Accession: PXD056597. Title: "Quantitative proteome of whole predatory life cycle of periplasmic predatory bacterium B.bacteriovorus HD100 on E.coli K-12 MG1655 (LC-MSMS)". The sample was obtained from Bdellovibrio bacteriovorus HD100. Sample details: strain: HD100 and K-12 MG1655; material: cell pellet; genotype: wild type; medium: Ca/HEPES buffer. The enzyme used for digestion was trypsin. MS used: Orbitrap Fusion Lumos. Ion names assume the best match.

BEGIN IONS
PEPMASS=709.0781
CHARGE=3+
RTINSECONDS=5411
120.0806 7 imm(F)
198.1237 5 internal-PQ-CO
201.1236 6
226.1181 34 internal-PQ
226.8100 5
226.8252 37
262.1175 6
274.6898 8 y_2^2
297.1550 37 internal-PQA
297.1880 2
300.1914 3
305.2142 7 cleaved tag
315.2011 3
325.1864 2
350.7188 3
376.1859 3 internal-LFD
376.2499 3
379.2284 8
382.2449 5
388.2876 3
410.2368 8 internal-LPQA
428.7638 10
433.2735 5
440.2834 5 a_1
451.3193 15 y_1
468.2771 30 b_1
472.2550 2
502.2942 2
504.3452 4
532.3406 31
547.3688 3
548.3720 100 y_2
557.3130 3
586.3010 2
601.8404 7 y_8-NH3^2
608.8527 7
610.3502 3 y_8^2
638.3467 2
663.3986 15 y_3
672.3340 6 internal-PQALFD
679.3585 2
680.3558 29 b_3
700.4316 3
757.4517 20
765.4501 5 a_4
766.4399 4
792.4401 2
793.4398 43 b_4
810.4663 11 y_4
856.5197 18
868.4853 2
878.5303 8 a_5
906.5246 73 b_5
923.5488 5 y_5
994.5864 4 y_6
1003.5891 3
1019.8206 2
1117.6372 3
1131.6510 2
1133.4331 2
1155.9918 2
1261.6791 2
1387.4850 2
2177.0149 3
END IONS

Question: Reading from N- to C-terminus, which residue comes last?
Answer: Lysine, K.

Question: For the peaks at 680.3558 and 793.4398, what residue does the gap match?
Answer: Observed difference: 113.0840. Matching residue: leucine or isoleucine (L/I). Residue mass: 113.0841.

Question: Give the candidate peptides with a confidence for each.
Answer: [TMTpro]-YPDLLPQALFDPK[TMTpro]
Confidence: 99%
Could also be: none close